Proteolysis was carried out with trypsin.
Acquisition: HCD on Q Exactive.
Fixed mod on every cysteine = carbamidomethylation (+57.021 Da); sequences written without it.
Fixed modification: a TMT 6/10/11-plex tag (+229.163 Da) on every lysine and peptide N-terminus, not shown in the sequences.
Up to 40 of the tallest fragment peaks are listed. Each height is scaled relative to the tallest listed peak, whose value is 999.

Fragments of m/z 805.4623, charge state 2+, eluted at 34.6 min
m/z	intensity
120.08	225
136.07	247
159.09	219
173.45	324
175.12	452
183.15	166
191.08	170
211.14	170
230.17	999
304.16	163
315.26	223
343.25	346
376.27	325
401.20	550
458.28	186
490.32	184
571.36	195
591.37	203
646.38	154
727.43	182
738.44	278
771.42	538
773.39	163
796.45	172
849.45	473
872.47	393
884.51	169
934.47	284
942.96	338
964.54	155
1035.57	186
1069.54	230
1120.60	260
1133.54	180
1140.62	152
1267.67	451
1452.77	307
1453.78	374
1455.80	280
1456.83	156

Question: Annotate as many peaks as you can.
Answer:
| m/z | ion |
|---|---|
| 120.08 | imm(F) |
| 175.12 | y1 |
| 230.17 | intact tag |
| 315.26 | a1 |
| 343.25 | b1 |
| 401.20 | internal EAIS |
| 490.32 | b2 |
| 591.37 | b3 |
| 646.38 | y6 |
| 738.44 | b4 |
| 796.45 | prec-H2O++ |
| 872.47 | y8 |
| 964.54 | b6 |
| 1035.57 | b7 |
| 1120.60 | y10 |
| 1267.67 | y11 |

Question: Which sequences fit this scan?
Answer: LFTFPEAISISR
Probability: 0.99